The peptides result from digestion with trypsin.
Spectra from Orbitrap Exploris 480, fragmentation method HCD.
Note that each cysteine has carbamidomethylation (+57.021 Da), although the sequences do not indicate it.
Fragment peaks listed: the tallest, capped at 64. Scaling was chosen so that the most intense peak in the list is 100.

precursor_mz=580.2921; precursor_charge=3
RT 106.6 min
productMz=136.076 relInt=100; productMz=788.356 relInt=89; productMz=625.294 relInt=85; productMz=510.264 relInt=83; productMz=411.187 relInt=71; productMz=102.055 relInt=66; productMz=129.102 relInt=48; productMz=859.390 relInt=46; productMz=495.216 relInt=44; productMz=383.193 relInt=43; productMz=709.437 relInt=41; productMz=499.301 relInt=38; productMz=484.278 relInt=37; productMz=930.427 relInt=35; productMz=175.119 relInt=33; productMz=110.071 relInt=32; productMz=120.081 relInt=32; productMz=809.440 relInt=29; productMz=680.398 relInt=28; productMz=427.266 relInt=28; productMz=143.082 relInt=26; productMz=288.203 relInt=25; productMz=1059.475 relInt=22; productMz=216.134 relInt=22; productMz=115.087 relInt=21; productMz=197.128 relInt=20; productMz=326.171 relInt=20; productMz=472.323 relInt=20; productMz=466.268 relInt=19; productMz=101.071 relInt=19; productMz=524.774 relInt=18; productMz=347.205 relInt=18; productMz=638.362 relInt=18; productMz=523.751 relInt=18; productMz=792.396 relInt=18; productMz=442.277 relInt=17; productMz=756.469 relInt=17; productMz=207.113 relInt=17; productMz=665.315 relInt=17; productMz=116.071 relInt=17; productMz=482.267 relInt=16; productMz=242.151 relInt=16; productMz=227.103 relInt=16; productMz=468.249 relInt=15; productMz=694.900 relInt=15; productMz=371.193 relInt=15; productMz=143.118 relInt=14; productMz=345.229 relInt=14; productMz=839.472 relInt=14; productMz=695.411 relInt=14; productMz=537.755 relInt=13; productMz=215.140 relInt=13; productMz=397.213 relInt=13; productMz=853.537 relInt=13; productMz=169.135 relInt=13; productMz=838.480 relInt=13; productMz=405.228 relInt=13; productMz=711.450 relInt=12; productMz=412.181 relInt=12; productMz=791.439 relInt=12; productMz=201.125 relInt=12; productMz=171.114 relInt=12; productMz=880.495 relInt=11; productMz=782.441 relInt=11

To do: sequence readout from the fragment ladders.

Precursor neutral mass is 1737.854 Da (m/z 580.2921, charge state 3+).

Start at 19.018 (water plus a proton) and follow the y series from the C-terminus:
y1 175.119: +156.101 = R
y3 347.205: +172.086 = a gap consistent with A + T
y4 510.264: +163.059 = Y
y5 625.294: +115.030 = D
y6 788.356: +163.062 = Y
y7 859.390: +71.034 = A
y8 930.427: +71.037 = A
y9 1059.475: +129.048 = E
MH+ - last y ion: 679.39 = a gap that this step does not resolve

The b-ion series, read from the N-terminus, with a start of 1.007 (one proton):
b2 242.151: +241.144 = a gap consistent with L/I + Q
b3 371.193: +129.042 = E
b4 484.278: +113.085 = L/I
b6 680.398: +196.120 = a gap consistent with P + V
b7 809.440: +129.042 = E

What the steps support is [gap 241.144]EL[gap 196.120]EAAYDY[gap 172.086]R; they leave the rest open. L = Leu or Ile.

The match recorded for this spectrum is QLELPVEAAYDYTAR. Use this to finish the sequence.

- QL: calculated 241.143, observed 241.144
- PV: calculated 196.121, observed 196.120
- TA: calculated 172.085, observed 172.086
Its calculated mass is 1737.857 Da, and the precursor gives 1737.854.

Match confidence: 0.99
Fragment matches: 136.076 is immonium Y, 788.356 is y6+, 625.294 is y5+, 510.264 is y4+, 102.055 is immonium E, 859.390 is y7+, 484.278 is b4+, 930.427 is y8+, 175.119 is y1+, 809.440 is b7+, 680.398 is b6+, 143.082 is int(AA), 1059.475 is y9+, 115.087 is int(AA-CO), 197.128 is int(PV), 326.171 is int(PVE), 466.268 is b4-H2O+, 101.071 is a1+, 347.205 is y3+, 242.151 is b2+, 371.193 is b3+, 169.135 is int(PV-CO), 791.439 is b7-H2O+
Likely also present: LTLKNPDEHIILPEIISKEPLGPAVR [z=5] - 215.140 is b2+, 442.277 is y4+, 499.301 is y5+, 709.437 is y7+, 782.441 is b7+, 838.480 is y8+